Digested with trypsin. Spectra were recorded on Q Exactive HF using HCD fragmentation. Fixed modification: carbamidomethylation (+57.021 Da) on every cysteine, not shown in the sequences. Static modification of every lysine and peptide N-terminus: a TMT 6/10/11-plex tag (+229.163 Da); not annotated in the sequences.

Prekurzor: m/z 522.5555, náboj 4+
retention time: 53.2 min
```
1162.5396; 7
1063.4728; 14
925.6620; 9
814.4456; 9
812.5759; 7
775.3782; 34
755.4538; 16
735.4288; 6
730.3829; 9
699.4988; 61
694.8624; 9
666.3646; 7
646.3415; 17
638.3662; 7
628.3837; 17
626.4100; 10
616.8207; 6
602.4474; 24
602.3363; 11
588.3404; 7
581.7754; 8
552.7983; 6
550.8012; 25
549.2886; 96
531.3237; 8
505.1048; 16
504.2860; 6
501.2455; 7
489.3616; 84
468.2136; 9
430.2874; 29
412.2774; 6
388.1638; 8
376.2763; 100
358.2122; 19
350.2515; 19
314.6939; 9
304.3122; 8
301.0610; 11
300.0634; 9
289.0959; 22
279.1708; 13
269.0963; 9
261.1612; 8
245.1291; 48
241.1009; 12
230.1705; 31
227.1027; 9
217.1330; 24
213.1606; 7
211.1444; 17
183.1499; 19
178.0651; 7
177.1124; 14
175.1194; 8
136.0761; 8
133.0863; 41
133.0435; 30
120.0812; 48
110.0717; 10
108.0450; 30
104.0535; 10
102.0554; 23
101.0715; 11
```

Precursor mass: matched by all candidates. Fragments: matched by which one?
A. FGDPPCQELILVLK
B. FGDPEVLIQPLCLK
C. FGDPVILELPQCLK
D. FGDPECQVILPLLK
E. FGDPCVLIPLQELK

Answer: D

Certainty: 99%
Assigned peaks:
mz,ion
376.2763,y1
489.3616,y2
602.4474,y3
699.4988,y4
350.2515,y4++
812.5759,y5
925.6620,y6
549.2886,b3
646.3415,b4
775.3782,b5
1063.4728,b7
1162.5396,b8
183.1499,int LP-CO
211.1444,int LP
213.1606,int VI
227.1027,int PE
289.0959,int CQ
388.1638,int CQV
101.0715,Q immonium
102.0554,E immonium
120.0812,F immonium
133.0435,C(cam) immonium
230.1705,intact tag